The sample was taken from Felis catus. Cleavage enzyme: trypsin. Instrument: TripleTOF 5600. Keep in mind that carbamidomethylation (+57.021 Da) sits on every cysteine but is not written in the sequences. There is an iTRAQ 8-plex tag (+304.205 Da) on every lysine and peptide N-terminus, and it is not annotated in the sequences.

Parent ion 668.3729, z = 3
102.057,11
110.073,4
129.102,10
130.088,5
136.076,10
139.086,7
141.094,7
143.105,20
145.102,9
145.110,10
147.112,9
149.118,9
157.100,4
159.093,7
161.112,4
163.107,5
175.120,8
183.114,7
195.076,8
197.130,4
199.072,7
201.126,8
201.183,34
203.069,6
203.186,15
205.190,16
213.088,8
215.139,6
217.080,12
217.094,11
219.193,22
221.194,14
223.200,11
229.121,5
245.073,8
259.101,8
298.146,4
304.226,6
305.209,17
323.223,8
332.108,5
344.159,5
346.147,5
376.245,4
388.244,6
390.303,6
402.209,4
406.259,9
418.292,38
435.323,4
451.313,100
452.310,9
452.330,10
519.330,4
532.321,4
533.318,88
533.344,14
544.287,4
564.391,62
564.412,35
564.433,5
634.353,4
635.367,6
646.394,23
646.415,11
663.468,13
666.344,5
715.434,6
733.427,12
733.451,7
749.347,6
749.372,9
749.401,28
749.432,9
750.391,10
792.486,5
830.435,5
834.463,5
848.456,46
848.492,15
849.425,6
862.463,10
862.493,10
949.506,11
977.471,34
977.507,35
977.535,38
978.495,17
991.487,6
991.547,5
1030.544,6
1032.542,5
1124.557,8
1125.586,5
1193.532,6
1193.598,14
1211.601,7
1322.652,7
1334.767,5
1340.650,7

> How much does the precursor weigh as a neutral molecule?
Using (m/z − 1.00728) × 3, the mass is 2002.097 Da.

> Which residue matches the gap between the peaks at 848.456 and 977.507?
Gap 129.051: glutamate (E), residue mass 129.043.

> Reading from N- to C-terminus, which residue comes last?
Lysine, K.

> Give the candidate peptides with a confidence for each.
LDISDEFSEVIK
Match probability: 99%

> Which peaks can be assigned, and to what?
y1 at 451.313, b2 at 533.318, b5 at 848.456, b1 at 418.292, y2 at 564.412, b6 at 977.507, intact tag at 305.209, b8-18 at 1193.598, y3 at 663.468, b3 at 646.415, a6 at 949.506, b7 at 1124.557, b9 at 1340.650, b8 at 1211.601, b9-18 at 1322.652, b4 at 733.451, b4-18 at 715.434, y4-17^2 at 388.244, a1 at 390.303, int SDE at 332.108, b5-18 at 830.435

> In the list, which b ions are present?
b1, b2, b3, b4, b5, b6, b7, b8 and b9.

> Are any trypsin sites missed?
Zero missed sites.